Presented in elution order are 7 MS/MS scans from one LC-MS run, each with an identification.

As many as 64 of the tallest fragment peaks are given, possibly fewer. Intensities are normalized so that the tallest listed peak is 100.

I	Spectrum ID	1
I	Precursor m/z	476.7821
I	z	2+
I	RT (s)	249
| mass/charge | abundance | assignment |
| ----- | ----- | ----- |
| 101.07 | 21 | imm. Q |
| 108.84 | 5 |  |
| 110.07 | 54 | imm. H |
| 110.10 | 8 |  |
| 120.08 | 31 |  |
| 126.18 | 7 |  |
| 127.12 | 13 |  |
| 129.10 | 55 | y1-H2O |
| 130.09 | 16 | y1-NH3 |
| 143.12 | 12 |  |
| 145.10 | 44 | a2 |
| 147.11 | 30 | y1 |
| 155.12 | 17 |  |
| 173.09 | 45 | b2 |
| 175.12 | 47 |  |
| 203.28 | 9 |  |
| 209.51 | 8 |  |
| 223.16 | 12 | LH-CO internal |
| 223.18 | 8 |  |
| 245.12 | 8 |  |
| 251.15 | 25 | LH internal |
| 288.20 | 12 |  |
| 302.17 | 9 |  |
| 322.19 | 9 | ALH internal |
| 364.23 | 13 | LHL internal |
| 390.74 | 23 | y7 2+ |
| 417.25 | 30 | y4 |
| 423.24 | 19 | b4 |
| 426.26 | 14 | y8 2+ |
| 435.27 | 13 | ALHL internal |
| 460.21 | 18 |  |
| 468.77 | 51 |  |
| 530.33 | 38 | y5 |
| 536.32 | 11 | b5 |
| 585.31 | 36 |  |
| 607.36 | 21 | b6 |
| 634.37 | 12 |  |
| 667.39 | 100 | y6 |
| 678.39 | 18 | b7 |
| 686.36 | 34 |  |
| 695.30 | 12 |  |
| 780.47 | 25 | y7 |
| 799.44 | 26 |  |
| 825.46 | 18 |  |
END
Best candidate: TALHLAAQK
Conf.: 99%
Bond coverage: 8 of 8
Observed mass: 951.550 Da

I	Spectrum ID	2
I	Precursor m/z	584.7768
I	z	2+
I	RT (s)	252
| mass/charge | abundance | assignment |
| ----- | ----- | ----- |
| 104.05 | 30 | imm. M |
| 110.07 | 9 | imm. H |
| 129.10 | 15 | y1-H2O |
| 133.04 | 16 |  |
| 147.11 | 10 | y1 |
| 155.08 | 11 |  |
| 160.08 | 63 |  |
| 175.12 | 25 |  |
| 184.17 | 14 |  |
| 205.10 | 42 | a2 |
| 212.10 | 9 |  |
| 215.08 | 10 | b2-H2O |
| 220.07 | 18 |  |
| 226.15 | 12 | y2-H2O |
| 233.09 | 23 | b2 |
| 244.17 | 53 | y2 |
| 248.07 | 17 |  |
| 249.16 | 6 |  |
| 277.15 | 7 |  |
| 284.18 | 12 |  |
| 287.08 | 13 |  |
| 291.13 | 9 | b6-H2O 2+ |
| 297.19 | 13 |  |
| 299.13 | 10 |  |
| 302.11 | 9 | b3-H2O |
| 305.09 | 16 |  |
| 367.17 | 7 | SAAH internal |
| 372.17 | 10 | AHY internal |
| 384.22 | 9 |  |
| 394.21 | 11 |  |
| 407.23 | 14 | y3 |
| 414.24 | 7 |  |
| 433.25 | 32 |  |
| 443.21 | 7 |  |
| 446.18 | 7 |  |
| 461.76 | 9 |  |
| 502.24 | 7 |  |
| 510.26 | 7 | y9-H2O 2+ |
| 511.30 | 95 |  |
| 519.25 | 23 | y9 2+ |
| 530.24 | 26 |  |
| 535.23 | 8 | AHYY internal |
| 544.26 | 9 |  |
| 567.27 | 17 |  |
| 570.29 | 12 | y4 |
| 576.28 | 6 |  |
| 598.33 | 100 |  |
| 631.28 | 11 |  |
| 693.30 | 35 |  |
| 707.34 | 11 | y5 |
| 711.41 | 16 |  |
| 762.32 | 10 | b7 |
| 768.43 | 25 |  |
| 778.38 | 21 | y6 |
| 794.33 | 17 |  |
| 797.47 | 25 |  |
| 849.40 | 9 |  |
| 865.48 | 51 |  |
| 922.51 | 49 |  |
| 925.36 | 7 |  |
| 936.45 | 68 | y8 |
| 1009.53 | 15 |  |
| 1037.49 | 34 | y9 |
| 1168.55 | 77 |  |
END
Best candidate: MTSAAHYYPK
Conf.: 99%
Bond coverage: 8 of 9
Observed mass: 1167.539 Da

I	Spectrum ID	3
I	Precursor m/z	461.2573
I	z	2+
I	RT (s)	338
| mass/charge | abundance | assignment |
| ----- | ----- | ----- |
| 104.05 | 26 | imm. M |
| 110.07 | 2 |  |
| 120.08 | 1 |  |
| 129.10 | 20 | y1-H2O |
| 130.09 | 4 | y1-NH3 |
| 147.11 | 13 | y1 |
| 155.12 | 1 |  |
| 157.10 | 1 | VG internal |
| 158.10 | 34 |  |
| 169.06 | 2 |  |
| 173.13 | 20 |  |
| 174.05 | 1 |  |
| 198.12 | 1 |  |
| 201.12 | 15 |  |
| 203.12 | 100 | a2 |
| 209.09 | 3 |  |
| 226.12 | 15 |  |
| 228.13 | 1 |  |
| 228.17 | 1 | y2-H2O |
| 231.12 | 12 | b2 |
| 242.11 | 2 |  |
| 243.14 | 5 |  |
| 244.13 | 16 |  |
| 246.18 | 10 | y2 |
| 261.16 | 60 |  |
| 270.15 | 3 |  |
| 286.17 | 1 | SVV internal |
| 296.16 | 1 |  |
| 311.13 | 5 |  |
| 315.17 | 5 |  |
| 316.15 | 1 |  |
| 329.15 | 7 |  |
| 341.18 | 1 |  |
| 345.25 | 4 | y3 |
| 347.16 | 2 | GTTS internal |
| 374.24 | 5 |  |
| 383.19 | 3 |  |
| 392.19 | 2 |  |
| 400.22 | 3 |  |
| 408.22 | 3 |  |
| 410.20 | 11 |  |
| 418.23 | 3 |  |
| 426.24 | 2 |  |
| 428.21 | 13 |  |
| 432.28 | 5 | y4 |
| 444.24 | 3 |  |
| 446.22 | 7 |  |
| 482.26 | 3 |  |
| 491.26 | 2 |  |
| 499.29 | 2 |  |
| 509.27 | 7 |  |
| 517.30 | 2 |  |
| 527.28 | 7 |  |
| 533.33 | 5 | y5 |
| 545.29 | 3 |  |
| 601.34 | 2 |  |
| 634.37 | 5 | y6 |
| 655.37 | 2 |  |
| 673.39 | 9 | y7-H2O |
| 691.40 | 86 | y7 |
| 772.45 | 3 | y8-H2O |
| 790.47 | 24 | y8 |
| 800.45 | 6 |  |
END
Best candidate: MVGTTSVVK
Conf.: 99%
Bond coverage: 8 of 8
Observed mass: 920.500 Da

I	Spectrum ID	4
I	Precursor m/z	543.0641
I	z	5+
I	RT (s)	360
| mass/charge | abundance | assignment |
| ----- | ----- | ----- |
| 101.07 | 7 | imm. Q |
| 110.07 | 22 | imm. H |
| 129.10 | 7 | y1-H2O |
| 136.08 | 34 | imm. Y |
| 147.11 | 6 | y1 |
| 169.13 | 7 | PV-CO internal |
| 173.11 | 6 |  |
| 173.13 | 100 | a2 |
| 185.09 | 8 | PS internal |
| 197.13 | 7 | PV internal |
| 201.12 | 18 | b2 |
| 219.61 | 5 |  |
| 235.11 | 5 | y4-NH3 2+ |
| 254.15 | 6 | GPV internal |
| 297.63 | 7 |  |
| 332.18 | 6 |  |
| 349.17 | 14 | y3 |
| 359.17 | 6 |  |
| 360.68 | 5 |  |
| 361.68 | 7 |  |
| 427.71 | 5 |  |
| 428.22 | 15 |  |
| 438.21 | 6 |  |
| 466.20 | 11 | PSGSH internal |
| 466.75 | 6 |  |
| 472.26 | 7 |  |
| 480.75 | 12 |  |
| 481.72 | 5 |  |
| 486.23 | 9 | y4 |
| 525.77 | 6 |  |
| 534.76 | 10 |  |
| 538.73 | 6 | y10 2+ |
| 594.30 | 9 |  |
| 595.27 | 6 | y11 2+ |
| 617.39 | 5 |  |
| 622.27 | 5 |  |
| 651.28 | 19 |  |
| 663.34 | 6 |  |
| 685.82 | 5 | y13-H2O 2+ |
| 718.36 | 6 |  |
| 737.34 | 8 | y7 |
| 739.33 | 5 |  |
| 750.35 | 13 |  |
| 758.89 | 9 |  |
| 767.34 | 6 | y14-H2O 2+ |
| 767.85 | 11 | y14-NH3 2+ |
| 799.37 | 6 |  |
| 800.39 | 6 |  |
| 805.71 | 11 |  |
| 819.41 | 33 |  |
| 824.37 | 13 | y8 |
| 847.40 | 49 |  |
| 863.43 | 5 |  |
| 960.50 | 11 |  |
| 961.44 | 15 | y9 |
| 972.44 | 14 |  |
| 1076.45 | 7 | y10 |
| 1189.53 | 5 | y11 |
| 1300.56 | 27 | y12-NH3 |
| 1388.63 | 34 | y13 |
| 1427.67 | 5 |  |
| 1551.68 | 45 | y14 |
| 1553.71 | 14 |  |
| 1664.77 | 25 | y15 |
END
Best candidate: SLPSGSHQGPVIYAQLDHSGGHHSDK
Conf.: 90%
Bond coverage: 12 of 25
Observed mass: 2710.284 Da

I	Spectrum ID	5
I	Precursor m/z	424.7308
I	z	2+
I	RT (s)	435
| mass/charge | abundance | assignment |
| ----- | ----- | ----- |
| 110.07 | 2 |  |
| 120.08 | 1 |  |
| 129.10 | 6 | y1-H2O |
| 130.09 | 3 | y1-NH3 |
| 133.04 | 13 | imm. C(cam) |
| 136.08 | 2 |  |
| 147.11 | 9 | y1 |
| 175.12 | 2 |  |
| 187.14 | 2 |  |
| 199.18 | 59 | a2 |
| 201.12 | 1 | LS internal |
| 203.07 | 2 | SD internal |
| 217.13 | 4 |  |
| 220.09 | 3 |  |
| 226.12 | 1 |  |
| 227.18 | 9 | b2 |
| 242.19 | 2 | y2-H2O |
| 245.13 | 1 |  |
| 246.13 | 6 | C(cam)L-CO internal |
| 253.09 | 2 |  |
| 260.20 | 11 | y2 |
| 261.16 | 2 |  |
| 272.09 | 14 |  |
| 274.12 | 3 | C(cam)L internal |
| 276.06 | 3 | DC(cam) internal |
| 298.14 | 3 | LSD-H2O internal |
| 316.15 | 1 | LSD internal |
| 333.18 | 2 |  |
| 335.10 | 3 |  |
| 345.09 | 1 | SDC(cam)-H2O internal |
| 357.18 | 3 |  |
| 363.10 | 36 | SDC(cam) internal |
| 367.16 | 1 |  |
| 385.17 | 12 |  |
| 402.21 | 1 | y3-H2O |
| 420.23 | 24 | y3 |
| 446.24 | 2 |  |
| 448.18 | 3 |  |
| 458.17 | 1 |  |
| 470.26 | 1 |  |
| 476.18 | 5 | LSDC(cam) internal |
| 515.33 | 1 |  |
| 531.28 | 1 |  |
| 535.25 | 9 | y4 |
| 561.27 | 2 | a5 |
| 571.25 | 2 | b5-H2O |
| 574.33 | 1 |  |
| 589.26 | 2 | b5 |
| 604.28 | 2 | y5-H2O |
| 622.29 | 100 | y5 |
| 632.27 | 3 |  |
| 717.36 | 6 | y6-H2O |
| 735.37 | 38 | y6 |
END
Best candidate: LLSDC(cam)LK
Conf.: 99%
Bond coverage: 6 of 6
Observed mass: 847.447 Da

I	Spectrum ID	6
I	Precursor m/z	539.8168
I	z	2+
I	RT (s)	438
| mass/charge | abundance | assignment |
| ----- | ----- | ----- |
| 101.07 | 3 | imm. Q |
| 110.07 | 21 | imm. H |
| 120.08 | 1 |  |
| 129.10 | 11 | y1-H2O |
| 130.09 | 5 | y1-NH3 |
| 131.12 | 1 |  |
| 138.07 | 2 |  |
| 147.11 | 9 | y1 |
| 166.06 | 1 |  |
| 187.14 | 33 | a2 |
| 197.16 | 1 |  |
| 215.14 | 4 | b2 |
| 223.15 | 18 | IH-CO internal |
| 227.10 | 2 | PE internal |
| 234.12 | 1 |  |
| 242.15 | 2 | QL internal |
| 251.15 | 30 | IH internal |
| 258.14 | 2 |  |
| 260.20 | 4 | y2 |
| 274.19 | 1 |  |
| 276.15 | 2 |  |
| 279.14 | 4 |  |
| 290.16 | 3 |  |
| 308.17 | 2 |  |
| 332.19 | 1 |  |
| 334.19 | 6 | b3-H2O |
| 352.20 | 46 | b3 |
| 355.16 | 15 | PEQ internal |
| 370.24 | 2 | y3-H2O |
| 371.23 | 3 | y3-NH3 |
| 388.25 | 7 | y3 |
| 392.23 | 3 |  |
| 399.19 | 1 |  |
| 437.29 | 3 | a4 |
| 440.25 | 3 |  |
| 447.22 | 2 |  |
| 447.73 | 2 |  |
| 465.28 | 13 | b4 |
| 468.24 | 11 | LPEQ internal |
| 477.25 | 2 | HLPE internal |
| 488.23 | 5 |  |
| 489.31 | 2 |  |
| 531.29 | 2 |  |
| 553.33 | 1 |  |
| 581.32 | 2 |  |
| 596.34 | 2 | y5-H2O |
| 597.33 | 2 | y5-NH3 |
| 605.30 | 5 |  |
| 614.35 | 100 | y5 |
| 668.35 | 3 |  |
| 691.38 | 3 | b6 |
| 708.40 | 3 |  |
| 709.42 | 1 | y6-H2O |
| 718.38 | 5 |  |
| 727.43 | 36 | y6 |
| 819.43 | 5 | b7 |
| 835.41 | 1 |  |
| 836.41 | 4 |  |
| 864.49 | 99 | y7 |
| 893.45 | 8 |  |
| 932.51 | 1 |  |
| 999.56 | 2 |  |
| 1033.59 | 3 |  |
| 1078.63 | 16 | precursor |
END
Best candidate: TIHLPEQLK
Conf.: 99%
Bond coverage: 6 of 8
Observed mass: 1077.619 Da

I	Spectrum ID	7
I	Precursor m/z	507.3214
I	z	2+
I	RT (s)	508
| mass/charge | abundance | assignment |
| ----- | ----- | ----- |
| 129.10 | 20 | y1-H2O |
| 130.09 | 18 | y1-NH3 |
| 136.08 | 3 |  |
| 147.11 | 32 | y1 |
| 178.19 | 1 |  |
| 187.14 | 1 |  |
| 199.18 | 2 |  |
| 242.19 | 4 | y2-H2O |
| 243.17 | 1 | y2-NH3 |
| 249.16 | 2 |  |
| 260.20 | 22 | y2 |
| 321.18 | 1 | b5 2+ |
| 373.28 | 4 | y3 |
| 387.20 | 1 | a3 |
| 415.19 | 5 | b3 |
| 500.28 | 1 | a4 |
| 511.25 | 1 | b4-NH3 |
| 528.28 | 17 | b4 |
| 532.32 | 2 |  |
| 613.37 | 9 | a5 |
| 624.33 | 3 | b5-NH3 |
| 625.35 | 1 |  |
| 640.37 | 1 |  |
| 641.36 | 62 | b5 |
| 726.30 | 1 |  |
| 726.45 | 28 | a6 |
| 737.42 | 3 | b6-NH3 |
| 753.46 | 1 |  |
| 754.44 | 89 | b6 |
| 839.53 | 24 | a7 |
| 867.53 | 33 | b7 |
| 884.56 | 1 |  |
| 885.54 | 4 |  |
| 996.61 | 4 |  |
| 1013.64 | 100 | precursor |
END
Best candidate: REELLLLK
Conf.: 99%
Bond coverage: 5 of 7
Observed mass: 1012.628 Da

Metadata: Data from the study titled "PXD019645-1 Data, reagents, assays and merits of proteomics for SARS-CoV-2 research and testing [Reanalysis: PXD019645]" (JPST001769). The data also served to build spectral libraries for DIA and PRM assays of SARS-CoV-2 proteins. Digest: trypsin. The instrument in this experiment was Orbitrap Fusion Lumos.